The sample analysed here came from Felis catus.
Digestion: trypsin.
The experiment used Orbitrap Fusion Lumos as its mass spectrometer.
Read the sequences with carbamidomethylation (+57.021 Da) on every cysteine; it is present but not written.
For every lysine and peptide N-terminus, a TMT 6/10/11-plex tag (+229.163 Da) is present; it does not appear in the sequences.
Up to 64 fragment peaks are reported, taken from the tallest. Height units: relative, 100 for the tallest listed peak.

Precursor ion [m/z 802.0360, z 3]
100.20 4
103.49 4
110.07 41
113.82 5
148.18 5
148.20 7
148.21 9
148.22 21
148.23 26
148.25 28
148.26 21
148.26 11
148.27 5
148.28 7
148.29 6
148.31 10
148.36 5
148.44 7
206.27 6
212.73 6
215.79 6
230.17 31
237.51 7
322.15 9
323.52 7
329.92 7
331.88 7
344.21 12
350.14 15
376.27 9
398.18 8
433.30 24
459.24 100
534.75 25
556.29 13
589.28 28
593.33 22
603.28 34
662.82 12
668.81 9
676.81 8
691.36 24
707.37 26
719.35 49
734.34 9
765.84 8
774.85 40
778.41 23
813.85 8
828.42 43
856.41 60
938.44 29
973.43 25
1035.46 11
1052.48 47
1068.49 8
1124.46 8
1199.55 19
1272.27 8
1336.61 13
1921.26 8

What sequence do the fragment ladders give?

The precursor sits at m/z 802.0360 with charge 3+, so the neutral mass is 2403.086 Da.

Series: y; read from: C-terminus; start: water plus a proton (19.018):
y1 376.27: +357.25 = K(+229.16)
y2 433.30: +57.03 = G
y3 593.33: +160.03 = C(+57.02)
y4 707.37: +114.04 = N
y5 778.41: +71.04 = A
y6 938.44: +160.03 = C(+57.02)
y7 1052.48: +114.04 = N
y8 1199.55: +147.07 = F
y9 1336.61: +137.06 = H
MH+ exceeds the last y ion by 1067.48, corresponding to an open gap

b series, reading in from the N-terminus, initial value a proton (1.007):
b1 344.21: +343.20 = N with the terminal +229.16
b2 459.24: +115.03 = D
b3 556.29: +97.05 = P
b4 719.35: +163.06 = Y
b5 856.41: +137.06 = H
b7 1068.49: +212.08 = a gap consistent with D + P

From these steps alone: NDPYH[212.08 Da]HFNCANCGK.

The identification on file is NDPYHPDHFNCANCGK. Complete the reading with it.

212.08 = PD (calculated 212.080)
Peptide mass: 2403.089 Da (calculated).

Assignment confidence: high, 99%
Annotated peaks: 376.27 (y1) | 433.30 (y2) | 593.33 (y3) | 707.37 (y4) | 778.41 (y5) | 938.44 (y6) | 1052.48 (y7) | 1199.55 (y8) | 1336.61 (y9) | 668.81 (y9(2+)) | 774.85 (y11(2+)) | 973.43 (y14(2+)) | 344.21 (b1) | 459.24 (b2) | 556.29 (b3) | 719.35 (b4) | 856.41 (b5) | 1068.49 (b7) | 534.75 (b7(2+)) | 603.28 (b8(2+)) | 676.81 (b9(2+)) | 813.85 (b11(2+)) | 1035.46 (y7-NH3) | 765.84 (y11-H2O(2+)) | 691.36 (a4) | 828.42 (a5) | 350.14 (internal HPD) | 398.18 (internal PYH) | 110.07 (imm. H) | 230.17 (whole tag)